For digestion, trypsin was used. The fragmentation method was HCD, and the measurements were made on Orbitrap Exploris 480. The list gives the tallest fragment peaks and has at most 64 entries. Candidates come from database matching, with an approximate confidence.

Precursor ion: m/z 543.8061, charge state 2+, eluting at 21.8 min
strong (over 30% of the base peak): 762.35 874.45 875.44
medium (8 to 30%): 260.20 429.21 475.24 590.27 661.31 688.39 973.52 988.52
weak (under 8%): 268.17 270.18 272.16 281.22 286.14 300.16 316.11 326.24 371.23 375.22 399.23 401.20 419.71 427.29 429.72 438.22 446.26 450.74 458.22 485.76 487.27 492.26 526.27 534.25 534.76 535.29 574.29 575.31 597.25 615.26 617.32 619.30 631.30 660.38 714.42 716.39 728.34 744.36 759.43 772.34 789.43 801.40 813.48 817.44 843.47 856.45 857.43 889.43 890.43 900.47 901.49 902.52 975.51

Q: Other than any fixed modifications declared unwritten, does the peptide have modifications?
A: The answer is no.

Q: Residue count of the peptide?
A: It has 10 residues.

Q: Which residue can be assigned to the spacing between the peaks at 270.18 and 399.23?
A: The observed gap, 129.05, agrees with the residue mass of glutamate (E), 129.04.

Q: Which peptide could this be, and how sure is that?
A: LVGEIEADLK, very strong

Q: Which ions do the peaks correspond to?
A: y2+ = 260.20; b3+ = 270.18; internal VGE = 286.14; internal GEI = 300.16; internal EAD = 316.11; a4+ = 371.23; y3+ = 375.22; b4+ = 399.23; y4+ = 446.26; y9++ = 487.27; precursor-NH3++ = 535.29; y5+ = 575.31; y6+ = 688.39; y7+ = 817.44; y8-H2O+ = 856.45; y8-NH3+ = 857.43; y8+ = 874.45; y9+ = 973.52